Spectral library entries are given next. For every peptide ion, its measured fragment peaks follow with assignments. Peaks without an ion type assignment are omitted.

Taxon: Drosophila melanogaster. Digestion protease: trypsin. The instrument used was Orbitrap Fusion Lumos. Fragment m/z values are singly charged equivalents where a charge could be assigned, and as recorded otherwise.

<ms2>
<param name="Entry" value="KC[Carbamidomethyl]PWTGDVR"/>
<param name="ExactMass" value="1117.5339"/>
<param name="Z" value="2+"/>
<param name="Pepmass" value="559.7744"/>
<peak_mz>175.118 271.121 272.106 274.187 289.131 830.414 990.444</peak_mz>
<relInt>103 118 88 332 83 999 221</relInt>
<label>"y1+" "b2-H2O+" "b2-NH3+" "y2+" "b2+" "y7+" "y8+"</label>
</ms2>
Reliability: 99%

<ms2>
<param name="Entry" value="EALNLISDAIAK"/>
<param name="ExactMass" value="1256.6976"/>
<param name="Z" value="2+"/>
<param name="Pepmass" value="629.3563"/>
<peak_mz>147.113 173.092 183.076 200.138 201.087 218.150 228.135 274.103 296.160 314.172 341.219 387.188 402.273 410.204 411.188 428.217 500.272 517.300 523.290 541.300 604.331 717.415 830.496 927.520 944.541 1040.601 1057.625</peak_mz>
<relInt>72 181 81 103 390 187 283 110 74 67 80 130 143 182 117 89 89 90 267 75 884 999 409 102 662 87 159</relInt>
<label>"y1+" "a2+" "b2-H2O+" "y2-H2O+" "b2+" "y2+" "internal LN" "internal SDA" "b3-H2O+" "b3+" "internal LNL" "internal ISDA" "y4+" "b4-H2O+" "b4-NH3+" "b4+" "y5-NH3+" "y5+" "b5-H2O+" "b5+" "y6+" "y7+" "y8+" "y9-NH3+" "y9+" "y10-NH3+" "y10+"</label>
</ms2>
Reliability: 99%

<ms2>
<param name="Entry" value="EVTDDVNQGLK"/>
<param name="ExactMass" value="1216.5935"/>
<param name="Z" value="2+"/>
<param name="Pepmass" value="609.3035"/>
<peak_mz>201.123 211.108 312.156 332.109 559.321 658.391 773.416 888.444 989.490</peak_mz>
<relInt>755 105 212 158 257 234 393 565 999</relInt>
<label>"a2+" "b2-H2O+" "b3-H2O+" "internal TDD" "y5+" "y6+" "y7+" "y8+" "y9+"</label>
</ms2>
Reliability: 99%

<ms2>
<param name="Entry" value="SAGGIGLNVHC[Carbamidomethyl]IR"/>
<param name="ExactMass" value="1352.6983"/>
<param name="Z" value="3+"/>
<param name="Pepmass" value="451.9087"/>
<peak_mz>131.081 159.076 175.120 288.202 484.757 585.294 798.402 968.516</peak_mz>
<relInt>931 499 380 295 383 672 999 373</relInt>
<label>"a2+" "b2+" "y1+" "y2+" "y8++" "y4+" "y6+" "y8+"</label>
</ms2>
Reliability: 98%